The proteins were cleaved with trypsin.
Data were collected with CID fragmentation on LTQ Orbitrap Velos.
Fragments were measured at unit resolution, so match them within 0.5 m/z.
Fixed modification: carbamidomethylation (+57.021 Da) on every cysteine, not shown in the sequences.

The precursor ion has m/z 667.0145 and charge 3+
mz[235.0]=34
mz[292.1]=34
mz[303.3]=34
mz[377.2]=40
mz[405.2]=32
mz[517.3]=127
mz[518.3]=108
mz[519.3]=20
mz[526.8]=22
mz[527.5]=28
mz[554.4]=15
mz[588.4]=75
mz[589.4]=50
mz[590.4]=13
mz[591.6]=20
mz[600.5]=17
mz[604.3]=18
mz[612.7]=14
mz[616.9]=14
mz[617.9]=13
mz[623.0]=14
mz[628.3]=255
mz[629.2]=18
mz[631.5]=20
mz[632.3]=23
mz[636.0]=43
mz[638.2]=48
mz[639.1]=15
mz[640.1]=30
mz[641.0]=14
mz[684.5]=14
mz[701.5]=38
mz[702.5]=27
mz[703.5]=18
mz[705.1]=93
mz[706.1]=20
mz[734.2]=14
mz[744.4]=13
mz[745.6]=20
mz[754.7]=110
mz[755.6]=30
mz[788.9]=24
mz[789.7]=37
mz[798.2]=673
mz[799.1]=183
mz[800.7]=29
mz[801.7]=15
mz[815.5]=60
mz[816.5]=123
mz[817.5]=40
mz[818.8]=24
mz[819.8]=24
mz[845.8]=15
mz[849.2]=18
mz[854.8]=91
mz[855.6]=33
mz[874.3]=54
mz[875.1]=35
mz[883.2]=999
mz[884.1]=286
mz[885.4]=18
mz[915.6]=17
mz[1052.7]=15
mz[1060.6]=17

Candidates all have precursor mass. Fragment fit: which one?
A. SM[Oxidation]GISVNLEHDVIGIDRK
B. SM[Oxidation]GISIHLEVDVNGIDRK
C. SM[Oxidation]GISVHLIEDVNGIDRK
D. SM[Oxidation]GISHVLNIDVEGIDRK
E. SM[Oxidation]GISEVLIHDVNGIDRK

Answer: A, SM[Oxidation]GISVNLEHDVIGIDRK.

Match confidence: 0.99
Assigned peaks:
* 303.3 = y2
* 588.4 = y5
* 701.5 = y6
* 705.1 = y12²⁺
* 754.7 = y13²⁺
* 798.2 = y14²⁺
* 854.8 = y15²⁺
* 883.2 = y16²⁺
* 235.0 = b2
* 292.1 = b3
* 405.2 = b4
* 788.9 = y14-H2O²⁺
* 377.2 = a4